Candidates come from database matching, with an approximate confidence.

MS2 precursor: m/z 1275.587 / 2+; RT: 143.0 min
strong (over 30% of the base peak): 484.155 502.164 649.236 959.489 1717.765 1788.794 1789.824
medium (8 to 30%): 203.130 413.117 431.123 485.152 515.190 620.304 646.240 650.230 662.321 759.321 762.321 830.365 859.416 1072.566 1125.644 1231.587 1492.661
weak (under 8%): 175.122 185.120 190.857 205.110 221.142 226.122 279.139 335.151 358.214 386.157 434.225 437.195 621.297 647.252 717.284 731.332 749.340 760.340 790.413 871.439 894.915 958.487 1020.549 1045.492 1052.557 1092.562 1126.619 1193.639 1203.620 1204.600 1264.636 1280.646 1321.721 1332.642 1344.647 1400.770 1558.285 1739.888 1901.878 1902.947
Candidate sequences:
1. C(+39.99)GETAFIAPQC(+57.02)EMIPIEWVC(+57.02)R: 0.70
Measured neutral mass: 2549.159 Da
Peak annotations:
175.122 → y1
335.151 → y2
413.117 → b4-H2O
431.123 → b4
434.225 → y3
484.155 → b5-H2O
502.164 → b5
515.190 → PQC(+57.02)E internal
620.304 → y4
649.236 → b6
731.332 → y5-H2O
749.340 → y5
759.321 → PQC(+57.02)EMI internal
762.321 → b7
894.915 → y14^2
959.489 → y7
1072.566 → y8
1203.620 → y9
1332.642 → y10
1492.661 → y11
1717.765 → y13
1788.794 → y14
1901.878 → y15

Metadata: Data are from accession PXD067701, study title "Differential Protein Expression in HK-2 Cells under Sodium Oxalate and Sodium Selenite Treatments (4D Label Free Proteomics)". The sample was prepared from Homo sapiens. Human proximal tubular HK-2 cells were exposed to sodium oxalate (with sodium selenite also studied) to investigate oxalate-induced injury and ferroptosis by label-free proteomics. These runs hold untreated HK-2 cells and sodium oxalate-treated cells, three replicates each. Conditions of this sample: strain: HK-2; material: cells. Digested with trypsin. The mass spectrometer used was Q Exactive, with HCD as the fragmentation method.